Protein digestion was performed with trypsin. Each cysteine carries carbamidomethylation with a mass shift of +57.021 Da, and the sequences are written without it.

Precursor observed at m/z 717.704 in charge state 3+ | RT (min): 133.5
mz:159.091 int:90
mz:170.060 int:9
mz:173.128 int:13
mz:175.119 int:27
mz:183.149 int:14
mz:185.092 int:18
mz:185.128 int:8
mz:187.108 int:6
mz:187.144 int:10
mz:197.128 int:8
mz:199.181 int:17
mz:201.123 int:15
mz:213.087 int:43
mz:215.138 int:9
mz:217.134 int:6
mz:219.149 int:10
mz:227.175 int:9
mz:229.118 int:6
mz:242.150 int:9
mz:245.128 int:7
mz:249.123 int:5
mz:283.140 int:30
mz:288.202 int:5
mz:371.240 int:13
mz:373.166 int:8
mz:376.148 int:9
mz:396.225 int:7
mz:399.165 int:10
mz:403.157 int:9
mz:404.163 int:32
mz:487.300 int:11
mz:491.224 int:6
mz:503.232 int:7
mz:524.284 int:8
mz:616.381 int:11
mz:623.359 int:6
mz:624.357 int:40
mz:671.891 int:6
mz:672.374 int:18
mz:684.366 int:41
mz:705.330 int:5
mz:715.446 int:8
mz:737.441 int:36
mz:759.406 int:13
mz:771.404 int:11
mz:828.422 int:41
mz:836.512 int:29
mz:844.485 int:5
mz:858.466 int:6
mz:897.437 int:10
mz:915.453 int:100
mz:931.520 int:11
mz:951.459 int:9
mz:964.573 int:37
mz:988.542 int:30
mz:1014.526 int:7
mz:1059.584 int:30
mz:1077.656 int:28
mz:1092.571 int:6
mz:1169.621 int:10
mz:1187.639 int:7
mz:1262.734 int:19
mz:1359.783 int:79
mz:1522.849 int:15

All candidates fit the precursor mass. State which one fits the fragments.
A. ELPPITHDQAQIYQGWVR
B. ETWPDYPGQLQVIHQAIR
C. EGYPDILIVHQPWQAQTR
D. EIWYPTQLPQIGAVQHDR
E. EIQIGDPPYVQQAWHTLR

Answer: B (ETWPDYPGQLQVIHQAIR). The b and y ions that match come to 1 for A, 11 for B, 2 for C, 1 for D and 2 for E.

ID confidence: 99%
Assignments: [(159.091, "W immonium"), (175.119, "y1"), (185.128, "internal AI"), (213.087, "b2-H2O"), (242.150, "internal QL"), (283.140, "internal PGQ"), (288.202, "y2"), (376.148, "internal PDY"), (396.225, "internal PGQL"), (399.165, "b3-H2O"), (487.300, "y4"), (524.284, "internal PGQLQ"), (623.359, "y11-NH3++"), (624.357, "y5"), (737.441, "y6"), (836.512, "y7"), (964.573, "y8"), (1077.656, "y9"), (1262.734, "y11"), (1359.783, "y12"), (1522.849, "y13")]